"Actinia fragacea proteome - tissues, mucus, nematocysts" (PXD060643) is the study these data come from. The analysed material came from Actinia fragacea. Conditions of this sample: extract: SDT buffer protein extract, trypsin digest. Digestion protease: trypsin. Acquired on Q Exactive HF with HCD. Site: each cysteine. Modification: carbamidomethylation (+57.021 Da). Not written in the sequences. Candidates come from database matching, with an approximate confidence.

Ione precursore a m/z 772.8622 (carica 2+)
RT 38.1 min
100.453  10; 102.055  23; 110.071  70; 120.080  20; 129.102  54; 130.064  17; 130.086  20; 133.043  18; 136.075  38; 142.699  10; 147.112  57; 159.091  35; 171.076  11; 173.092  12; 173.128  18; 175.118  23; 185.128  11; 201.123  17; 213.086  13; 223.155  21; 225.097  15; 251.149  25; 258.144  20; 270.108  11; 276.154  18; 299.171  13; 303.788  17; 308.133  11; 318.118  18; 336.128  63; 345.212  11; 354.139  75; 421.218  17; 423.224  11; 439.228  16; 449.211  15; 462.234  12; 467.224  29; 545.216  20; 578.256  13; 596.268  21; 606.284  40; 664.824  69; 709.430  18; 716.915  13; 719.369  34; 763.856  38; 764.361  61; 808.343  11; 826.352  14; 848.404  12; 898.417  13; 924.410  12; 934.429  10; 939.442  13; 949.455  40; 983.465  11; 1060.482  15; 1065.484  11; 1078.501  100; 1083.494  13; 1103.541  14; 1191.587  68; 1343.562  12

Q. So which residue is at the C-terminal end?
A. That is lysine (K).

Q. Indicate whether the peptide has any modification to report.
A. No, none to report.

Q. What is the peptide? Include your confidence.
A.
- ESHIETEIGSWEK | almost certain, 99%

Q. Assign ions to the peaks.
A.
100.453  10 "?"; 102.055  23 "a1"; 110.071  70 "imm(H)"; 120.080  20 "?"; 129.102  54 "y1-H2O"; 130.064  17 "?"; 130.086  20 "y1-NH3"; 133.043  18 "?"; 136.075  38 "?"; 142.699  10 "?"; 147.112  57 "y1"; 159.091  35 "imm(W)"; 171.076  11 "?"; 173.092  12 "?"; 173.128  18 "?"; 175.118  23 "?"; 185.128  11 "?"; 201.123  17 "?"; 213.086  13 "?"; 223.155  21 "int HI-CO"; 225.097  15 "int SH"; 251.149  25 "int HI"; 258.144  20 "y2-H2O"; 270.108  11 "?"; 276.154  18 "y2"; 299.171  13 "?"; 303.788  17 "?"; 308.133  11 "?"; 318.118  18 "?"; 336.128  63 "b3-H2O"; 345.212  11 "?"; 354.139  75 "b3"; 421.218  17 "?"; 423.224  11 "?"; 439.228  16 "a4"; 449.211  15 "b4-H2O"; 462.234  12 "y3"; 467.224  29 "b4"; 545.216  20 "?"; 578.256  13 "b5-H2O"; 596.268  21 "b5"; 606.284  40 "y5"; 664.824  69 "y11(2+)"; 709.430  18 "?"; 716.915  13 "?"; 719.369  34 "y6"; 763.856  38 "precursor-H2O(2+)"; 764.361  61 "precursor-NH3(2+)"; 808.343  11 "b7-H2O"; 826.352  14 "b7"; 848.404  12 "y7"; 898.417  13 "?"; 924.410  12 "?"; 934.429  10 "?"; 939.442  13 "b8"; 949.455  40 "y8"; 983.465  11 "?"; 1060.482  15 "y9-H2O"; 1065.484  11 "b10-H2O"; 1078.501  100 "y9"; 1083.494  13 "b10"; 1103.541  14 "?"; 1191.587  68 "y10"; 1343.562  12 "?"

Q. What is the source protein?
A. Ribosome-binding protein 1-like (LOC116301044, A0A6P8IH09, Actinia tenebrosa), residues 829 to 841.

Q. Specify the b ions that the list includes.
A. b3, b4, b5, b7, b8 and b10.